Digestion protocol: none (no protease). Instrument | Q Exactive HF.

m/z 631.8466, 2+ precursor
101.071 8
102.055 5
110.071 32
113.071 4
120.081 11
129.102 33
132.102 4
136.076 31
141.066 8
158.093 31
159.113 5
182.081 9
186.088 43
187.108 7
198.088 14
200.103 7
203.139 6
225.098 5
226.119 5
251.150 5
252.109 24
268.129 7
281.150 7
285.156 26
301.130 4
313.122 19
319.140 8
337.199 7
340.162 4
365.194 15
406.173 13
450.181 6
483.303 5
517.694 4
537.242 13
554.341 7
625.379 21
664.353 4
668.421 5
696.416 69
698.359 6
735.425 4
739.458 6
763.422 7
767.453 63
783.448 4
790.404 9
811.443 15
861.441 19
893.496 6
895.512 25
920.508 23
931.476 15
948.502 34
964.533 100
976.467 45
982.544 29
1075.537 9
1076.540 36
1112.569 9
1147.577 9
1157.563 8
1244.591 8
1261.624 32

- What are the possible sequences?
  RLAAAAAAAQSVY, 99%

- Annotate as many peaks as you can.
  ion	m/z
Q immonium	101.071
Y immonium	136.076
y1	182.081
y2	281.150
b5	483.303
b6	554.341
b7	625.379
a8	668.421
b8	696.416
a9	739.458
b9	767.453
b10	895.512
b11-H2O	964.533
y11-NH3	976.467
b11	982.544
Another precursor seems to contribute: NAVDAARLHYM, charge 2, m/z 630.81; its peaks: b2 186.088, b3 285.156, y2 313.122, y3 450.181, b7 698.359, y6 790.404, b8 811.443, y7 861.441, b9 948.502, y9 1075.537